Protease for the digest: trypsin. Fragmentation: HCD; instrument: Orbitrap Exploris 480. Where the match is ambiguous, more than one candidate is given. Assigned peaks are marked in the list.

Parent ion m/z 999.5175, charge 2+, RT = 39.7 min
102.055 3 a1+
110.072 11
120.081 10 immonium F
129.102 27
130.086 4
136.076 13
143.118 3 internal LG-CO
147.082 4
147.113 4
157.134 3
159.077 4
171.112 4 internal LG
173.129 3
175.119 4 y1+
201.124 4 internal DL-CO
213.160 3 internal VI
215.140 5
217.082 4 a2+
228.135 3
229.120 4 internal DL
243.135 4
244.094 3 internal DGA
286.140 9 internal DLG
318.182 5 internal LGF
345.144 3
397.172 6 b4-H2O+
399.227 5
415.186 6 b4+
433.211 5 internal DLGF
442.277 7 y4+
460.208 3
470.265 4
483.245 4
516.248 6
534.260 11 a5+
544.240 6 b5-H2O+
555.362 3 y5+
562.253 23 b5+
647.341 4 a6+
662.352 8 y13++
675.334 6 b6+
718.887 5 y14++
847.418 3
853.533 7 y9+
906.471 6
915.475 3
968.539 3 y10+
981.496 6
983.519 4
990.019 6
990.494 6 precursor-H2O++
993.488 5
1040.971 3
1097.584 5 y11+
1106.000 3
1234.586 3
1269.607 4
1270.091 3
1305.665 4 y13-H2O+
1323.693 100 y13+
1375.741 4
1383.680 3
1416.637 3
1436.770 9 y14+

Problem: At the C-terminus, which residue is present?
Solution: Residue: arginine (R).

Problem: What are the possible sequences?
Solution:
#1 EDLGFIPEEDGAAVIGPLR (prob. 98%)